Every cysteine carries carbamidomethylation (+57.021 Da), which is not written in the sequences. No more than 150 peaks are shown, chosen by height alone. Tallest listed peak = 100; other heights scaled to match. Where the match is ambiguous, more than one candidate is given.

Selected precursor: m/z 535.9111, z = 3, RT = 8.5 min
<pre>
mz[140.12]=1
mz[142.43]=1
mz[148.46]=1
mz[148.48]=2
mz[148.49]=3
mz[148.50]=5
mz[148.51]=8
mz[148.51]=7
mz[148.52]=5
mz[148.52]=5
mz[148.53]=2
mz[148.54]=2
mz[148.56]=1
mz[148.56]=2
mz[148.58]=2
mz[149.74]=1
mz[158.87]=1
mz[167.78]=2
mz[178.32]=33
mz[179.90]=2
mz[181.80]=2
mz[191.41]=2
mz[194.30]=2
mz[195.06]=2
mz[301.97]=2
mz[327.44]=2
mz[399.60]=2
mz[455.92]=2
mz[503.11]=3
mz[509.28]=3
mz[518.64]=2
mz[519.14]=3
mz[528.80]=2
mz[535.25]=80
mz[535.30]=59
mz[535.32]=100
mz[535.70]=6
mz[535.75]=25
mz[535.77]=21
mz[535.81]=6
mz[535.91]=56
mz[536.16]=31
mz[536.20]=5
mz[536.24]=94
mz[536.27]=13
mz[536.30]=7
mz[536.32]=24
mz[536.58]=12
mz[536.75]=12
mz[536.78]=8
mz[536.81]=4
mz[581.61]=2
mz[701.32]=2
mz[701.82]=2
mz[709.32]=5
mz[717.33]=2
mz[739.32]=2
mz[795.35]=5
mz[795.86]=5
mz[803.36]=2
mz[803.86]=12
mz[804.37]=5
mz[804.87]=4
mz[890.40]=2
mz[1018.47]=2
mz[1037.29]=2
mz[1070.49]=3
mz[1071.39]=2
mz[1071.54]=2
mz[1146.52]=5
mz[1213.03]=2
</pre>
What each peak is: 535.91 [precursor³⁺] | 536.24 [precursor³⁺ isotope] | 701.32 [z12²⁺] | 701.82 [z12²⁺ isotope] | 709.32 [y12²⁺] | 717.33 [z6] | 803.36 [precursor²⁺] | 890.40 [c8] | 1018.47 [c9] | 1146.52 [c10]
Match: STDAM(ox)THLQQESNK (fairly confident)
Mods: oxidation on M5
Formula: C63H104N20O27S
Precursor error: +0.9 ppm
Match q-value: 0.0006
Neutral mass: 1604.711 Da
Order taken from the database: S1-T2, D3-L8, E11-K14

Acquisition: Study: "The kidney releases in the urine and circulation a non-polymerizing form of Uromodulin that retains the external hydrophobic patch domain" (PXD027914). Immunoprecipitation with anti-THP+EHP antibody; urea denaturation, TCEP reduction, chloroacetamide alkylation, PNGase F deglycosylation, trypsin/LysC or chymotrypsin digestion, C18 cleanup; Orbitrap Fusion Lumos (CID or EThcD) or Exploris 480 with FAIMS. The digesting enzyme was trypsin. Fragmentation: EThcD.